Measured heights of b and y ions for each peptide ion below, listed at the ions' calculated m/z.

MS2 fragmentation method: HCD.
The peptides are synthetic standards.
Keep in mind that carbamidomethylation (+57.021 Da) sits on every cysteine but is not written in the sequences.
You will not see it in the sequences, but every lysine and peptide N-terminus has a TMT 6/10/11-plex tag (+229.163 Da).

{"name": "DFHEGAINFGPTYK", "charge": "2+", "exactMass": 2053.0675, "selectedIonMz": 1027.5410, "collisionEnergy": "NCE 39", "data": [[345.197, 1.000, "b1"], [376.276, 0.850, "y1"], [492.266, 0.670, "b2"], [539.339, 0.450, "y2"], [557.280, 0.130, "b8²⁺"], [629.324, 0.730, "b3"], [737.440, 0.640, "y4"], [758.367, 0.650, "b4"], [794.461, 0.930, "y5"], [815.389, 0.680, "b5"], [886.426, 0.870, "b6"], [941.529, 0.410, "y6"], [999.510, 0.520, "b7"], [1055.572, 0.540, "y7"], [1113.553, 0.410, "b8"], [1260.621, 0.160, "b9"], [1296.715, 0.270, "y10"], [1317.642, 0.140, "b10"], [1425.758, 0.140, "y11"]]}

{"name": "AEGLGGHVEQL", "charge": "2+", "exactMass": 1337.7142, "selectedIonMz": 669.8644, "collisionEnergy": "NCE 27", "data": [[260.160, 0.090, "y2"], [389.203, 0.070, "y3"], [426.232, 0.440, "b7²⁺"], [426.732, 0.120, "y8²⁺"], [430.250, 0.020, "b2"], [475.766, 0.360, "b8²⁺"], [488.271, 0.040, "y4"], [540.288, 0.860, "b9²⁺"], [600.355, 0.040, "b4"], [604.317, 1.000, "b10²⁺"], [625.330, 0.030, "y5"], [657.377, 0.030, "b5"], [682.352, 0.010, "y6"], [714.398, 0.070, "b6"], [739.373, 0.010, "y7"], [851.457, 0.140, "b7"], [852.457, 0.040, "y8"], [950.526, 0.170, "b8"], [1079.568, 0.080, "b9"]]}

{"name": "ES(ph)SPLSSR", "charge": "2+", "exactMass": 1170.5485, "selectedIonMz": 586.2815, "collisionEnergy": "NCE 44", "data": [[175.119, 1.000, "y1"], [262.151, 0.250, "y2"], [280.164, 0.070, "y5²⁺"], [349.183, 0.170, "y3"], [359.213, 0.410, "b1"], [462.267, 0.040, "y4"], [559.320, 0.270, "y5"], [613.243, 0.090, "b3"], [646.352, 0.220, "y6"]]}

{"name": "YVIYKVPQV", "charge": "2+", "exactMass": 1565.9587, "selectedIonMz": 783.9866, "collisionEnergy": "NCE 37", "data": [[246.145, 0.050, "y2"], [343.198, 0.330, "y3"], [393.234, 0.530, "b1"], [442.266, 0.040, "y4"], [492.302, 0.510, "b2"], [563.357, 1.000, "b5²⁺"], [605.386, 0.380, "b3"], [612.891, 0.900, "b6²⁺"], [661.418, 0.020, "b7²⁺"], [725.447, 0.180, "b8²⁺"], [768.449, 0.190, "b4"], [799.524, 0.080, "y5"], [962.587, 0.120, "y6"], [1075.671, 0.080, "y7"], [1125.707, 0.130, "b5"], [1174.740, 0.060, "y8"], [1224.776, 0.060, "b6"]]}

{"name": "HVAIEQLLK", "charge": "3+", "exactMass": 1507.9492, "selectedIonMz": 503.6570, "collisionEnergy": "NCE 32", "data": [[233.652, 0.080, "b2²⁺"], [245.184, 0.040, "y2²⁺"], [269.171, 0.270, "b3²⁺"], [301.726, 0.010, "y3²⁺"], [325.713, 0.170, "b4²⁺"], [367.229, 0.140, "b1"], [376.276, 0.680, "y1"], [390.234, 0.330, "b5²⁺"], [454.264, 0.490, "b6²⁺"], [466.298, 0.190, "b2"], [489.360, 1.000, "y2"], [510.806, 0.060, "b7²⁺"], [537.335, 0.670, "b3"], [602.444, 0.410, "y3"], [650.419, 0.300, "b4"], [730.502, 0.160, "y4"], [779.461, 0.310, "b5"], [859.545, 0.070, "y5"], [907.520, 0.200, "b6"], [1020.604, 0.030, "b7"]]}

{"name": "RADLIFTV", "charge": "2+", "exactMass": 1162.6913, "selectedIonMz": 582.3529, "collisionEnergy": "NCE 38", "data": [[118.086, 0.120, "y1"], [219.134, 0.640, "y2"], [343.213, 0.880, "b4²⁺"], [366.202, 0.060, "y3"], [399.755, 1.000, "b5²⁺"], [473.290, 0.820, "b6²⁺"], [523.813, 0.300, "b7²⁺"], [572.335, 0.460, "b3"], [685.419, 0.540, "b4"], [798.503, 0.620, "b5"], [945.572, 0.320, "b6"], [1046.620, 0.040, "b7"]]}

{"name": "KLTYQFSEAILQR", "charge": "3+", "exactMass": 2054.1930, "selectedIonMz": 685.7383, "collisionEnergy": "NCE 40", "data": [[175.119, 0.810, "y1"], [294.218, 0.330, "b1²⁺"], [303.178, 0.120, "y2"], [350.760, 0.290, "b2²⁺"], [401.284, 0.840, "b3²⁺"], [416.262, 0.170, "y3"], [482.815, 0.420, "b4²⁺"], [529.346, 0.130, "y4"], [546.845, 1.000, "b5²⁺"], [587.428, 0.180, "b1"], [600.383, 0.510, "y5"], [620.379, 0.380, "b6²⁺"], [663.895, 0.490, "b7²⁺"], [700.512, 0.080, "b2"], [728.416, 0.830, "b8²⁺"], [729.425, 0.340, "y6"], [763.935, 0.530, "b9²⁺"], [801.560, 0.120, "b3"], [816.457, 0.610, "y7"], [820.477, 0.070, "b10²⁺"], [941.048, 0.090, "b12²⁺"], [963.526, 0.610, "y8"], [1091.584, 0.280, "y9"], [1254.648, 0.270, "y10"], [1355.695, 0.200, "y11"], [1468.779, 0.150, "y12"]]}

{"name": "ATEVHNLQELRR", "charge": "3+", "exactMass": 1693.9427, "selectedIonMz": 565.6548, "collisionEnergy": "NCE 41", "data": [[175.119, 0.810, "y1"], [222.656, 0.050, "y3²⁺"], [301.207, 0.130, "b1"], [331.220, 0.040, "y2"], [384.216, 0.290, "b5²⁺"], [402.255, 0.150, "b2"], [407.748, 0.040, "y6²⁺"], [441.238, 0.330, "b6²⁺"], [444.304, 0.030, "y3"], [464.770, 0.070, "y7²⁺"], [497.780, 0.080, "b7²⁺"], [531.298, 1.000, "b3"], [533.299, 0.140, "y8²⁺"], [561.809, 0.040, "b8²⁺"], [573.347, 0.040, "y4"], [582.833, 0.070, "y9²⁺"], [630.366, 0.910, "b4"], [697.879, 0.030, "y11²⁺"], [701.405, 0.050, "y5"], [760.923, 0.100, "b11²⁺"], [767.425, 0.060, "b5"], [814.489, 0.030, "y6"], [881.468, 0.050, "b6"], [928.532, 0.080, "y7"]]}